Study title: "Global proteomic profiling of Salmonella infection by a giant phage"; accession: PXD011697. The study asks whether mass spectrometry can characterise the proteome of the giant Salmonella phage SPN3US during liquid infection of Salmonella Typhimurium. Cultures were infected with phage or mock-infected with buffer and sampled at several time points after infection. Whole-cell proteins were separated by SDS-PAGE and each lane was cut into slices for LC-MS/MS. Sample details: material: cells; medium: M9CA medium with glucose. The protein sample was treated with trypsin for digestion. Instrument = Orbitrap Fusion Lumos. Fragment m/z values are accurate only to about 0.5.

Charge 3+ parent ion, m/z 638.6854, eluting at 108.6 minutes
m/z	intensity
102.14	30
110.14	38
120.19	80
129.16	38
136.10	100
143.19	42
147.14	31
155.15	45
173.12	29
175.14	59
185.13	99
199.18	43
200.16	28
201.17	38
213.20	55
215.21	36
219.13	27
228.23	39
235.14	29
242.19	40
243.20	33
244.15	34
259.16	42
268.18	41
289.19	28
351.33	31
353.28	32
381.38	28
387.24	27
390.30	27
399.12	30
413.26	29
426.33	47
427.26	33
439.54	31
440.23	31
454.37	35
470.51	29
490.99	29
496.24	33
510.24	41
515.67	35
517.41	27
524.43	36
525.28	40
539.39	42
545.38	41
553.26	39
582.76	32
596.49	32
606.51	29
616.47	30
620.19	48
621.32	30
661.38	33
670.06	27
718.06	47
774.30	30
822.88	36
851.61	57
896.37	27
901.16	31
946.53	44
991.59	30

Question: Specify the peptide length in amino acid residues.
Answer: Residue count: 18.

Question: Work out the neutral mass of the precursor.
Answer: Computed: 1913.034 Da. Method: (m/z − 1.00728) × 3.

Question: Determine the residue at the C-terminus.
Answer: R, arginine.

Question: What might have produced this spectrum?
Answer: {"LVGPLIEVM[+15.9949]GSAGEELKR": "very strong, 99%"}

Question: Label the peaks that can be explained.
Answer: y1 175.14; a2 185.13; b2 213.20; a3 242.19; y4 545.38; y12^2 661.38; y13^2 718.06; y14^2 774.30; y15^2 822.88; y16^2 851.61; y17^2 901.16; y9 946.53

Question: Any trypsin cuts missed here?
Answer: 1 in total, after K17.